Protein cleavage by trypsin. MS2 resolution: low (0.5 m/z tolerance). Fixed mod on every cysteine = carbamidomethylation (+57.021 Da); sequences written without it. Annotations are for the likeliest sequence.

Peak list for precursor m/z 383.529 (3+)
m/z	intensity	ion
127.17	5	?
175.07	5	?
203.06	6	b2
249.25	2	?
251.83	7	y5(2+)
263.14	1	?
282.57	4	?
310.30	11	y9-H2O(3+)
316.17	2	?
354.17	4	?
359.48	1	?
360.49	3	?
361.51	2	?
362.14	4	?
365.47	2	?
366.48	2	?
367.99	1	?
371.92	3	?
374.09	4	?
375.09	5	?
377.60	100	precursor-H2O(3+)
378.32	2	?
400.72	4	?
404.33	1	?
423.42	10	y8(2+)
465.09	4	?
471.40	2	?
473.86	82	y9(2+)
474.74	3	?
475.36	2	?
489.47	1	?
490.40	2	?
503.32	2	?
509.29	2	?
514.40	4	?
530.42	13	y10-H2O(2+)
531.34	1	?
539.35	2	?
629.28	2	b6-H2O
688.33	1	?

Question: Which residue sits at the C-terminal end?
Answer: Arginine, symbol R.

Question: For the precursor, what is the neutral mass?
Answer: Neutral mass = 3 × (m/z − 1.00728) = 1147.565 Da.

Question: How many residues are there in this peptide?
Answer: Number of residues: 11.

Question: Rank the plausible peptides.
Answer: AMTLDDAAGKR
Certainty: 99%

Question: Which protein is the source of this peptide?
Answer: EF-hand domain-containing protein (A0A8W8IG65), residues 464 to 474 (shared; other genes: 4).